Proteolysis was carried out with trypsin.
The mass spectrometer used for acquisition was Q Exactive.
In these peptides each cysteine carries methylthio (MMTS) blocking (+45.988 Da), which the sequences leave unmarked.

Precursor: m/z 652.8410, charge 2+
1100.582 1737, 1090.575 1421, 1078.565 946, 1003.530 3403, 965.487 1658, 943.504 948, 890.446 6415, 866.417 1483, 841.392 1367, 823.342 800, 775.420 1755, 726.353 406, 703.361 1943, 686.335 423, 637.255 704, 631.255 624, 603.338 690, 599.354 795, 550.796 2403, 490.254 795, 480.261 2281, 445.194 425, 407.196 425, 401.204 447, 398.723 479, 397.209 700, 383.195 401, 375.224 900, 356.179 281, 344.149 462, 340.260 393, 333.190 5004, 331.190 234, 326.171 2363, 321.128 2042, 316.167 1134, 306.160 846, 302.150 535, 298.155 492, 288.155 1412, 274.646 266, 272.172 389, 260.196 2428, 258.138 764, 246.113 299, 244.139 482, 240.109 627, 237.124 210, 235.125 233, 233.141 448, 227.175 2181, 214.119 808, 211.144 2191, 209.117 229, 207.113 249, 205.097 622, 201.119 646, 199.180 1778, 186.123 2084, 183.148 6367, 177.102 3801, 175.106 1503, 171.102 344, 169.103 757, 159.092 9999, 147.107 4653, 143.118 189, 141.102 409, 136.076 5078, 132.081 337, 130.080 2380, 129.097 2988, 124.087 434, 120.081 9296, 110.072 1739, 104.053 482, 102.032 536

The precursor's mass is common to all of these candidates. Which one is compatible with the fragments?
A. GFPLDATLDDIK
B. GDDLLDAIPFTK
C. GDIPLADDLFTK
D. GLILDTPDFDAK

A, which is GFPLDATLDDIK. Counting the matched b and y ions gives 11 for A, 0 for B, 1 for C and 0 for D.

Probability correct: 99%
Peak identities: imm. F at 120.081, a2 at 177.102, b2 at 205.097, y2 at 260.196, b3 at 302.150, PLD internal at 326.171, y3 at 375.224, PLDA internal at 397.209, LDAT internal at 401.204, TLDD internal at 445.194, y4 at 490.254, y10 2+ at 550.796, y5 at 603.338, y7 at 775.420, y8 at 890.446, y9 at 1003.530, y10 at 1100.582